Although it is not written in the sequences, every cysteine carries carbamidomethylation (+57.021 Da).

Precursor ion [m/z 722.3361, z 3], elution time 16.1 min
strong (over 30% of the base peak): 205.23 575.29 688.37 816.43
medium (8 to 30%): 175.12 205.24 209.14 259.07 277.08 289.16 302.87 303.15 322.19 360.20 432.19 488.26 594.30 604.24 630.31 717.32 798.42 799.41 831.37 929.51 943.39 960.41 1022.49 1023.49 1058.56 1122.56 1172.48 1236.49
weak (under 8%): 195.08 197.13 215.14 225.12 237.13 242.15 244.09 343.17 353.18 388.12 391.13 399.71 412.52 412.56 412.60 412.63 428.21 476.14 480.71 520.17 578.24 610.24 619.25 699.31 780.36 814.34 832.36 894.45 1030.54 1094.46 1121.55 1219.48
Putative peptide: [+43.0058]-KMEGDLNEM[+15.9949]EIQLSQANR, 0.90
Molecular formula: C86H145N27O34S2
Monoisotopic mass: 2163.9889 Da
Observed mass: 2163.986 Da
Residues the ladder does not order: K1-M2, G4-D5
Fragment annotation:
* 175.12 = y1
* 289.16 = y2
* 360.20 = y3
* 488.26 = y4
* 575.29 = y5
* 688.37 = y6
* 816.43 = y7
* 929.51 = y8
* 1058.56 = y9
* 303.15 = b2
* 432.19 = b3
* 604.24 = b5
* 717.32 = b6
* 831.37 = b7
* 960.41 = b8
* 480.71 = b8(2+)
* 1236.49 = b10
* 343.17 = y3-NH3
* 798.42 = y7-H2O
* 799.41 = y7-NH3
* 399.71 = y7-H2O(2+)
* 594.30 = y10-H2O(2+)
* 699.31 = b6-H2O
* 814.34 = b7-NH3
* 943.39 = b8-NH3
* 1172.48 = b10-CH4SO
* 610.24 = b10-NH3(2+)
* 242.15 = int IQ
* 244.09 = int NE
* 259.07 = int EM[+15.9949]-H2O
* 277.08 = int EM[+15.9949]
* 391.13 = int NEM[+15.9949]
* 520.17 = int NEM[+15.9949]E

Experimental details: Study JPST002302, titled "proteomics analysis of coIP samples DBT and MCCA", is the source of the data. The sample was prepared from Mus musculus. The sample: treatment: anti-MCCA antibody pull-down. Proteolysis was carried out with trypsin. For these measurements the instrument was Q Exactive and fragmentation was done by HCD.